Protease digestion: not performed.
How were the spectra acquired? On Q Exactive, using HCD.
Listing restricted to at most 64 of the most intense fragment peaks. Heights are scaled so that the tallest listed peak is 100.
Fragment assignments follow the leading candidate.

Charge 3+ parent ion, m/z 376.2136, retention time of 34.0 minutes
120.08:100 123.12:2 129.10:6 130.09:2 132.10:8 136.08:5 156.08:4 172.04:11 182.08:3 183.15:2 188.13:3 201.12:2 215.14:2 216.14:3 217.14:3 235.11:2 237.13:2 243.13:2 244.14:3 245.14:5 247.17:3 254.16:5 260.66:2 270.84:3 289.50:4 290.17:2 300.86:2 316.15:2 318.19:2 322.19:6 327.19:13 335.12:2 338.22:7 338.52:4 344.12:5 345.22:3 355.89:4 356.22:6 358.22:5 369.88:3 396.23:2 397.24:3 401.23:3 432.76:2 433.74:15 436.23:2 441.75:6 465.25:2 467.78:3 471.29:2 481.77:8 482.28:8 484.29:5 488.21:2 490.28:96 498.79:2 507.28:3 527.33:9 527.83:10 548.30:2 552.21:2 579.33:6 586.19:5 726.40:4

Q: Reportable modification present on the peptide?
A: No, none.

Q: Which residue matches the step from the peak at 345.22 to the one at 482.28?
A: The residue matching the gap of 137.06 is histidine (H), residue mass 137.06.

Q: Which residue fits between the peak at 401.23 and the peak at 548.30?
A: The spacing of 147.07 matches phenylalanine (F), whose residue mass is 147.07.

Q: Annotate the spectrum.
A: {"132.10": "y1", "345.22": "y3", "482.28": "y4", "579.33": "y5", "290.17": "y5^2", "726.40": "y6", "441.75": "y7^2", "490.28": "y8^2", "327.19": "y8^3", "401.23": "b3", "548.30": "b4", "481.77": "y8-NH3^2", "254.16": "int(PR)", "120.08": "immonium F"}

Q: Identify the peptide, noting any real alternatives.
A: FPRFPHRGL
Estimated confidence: 99%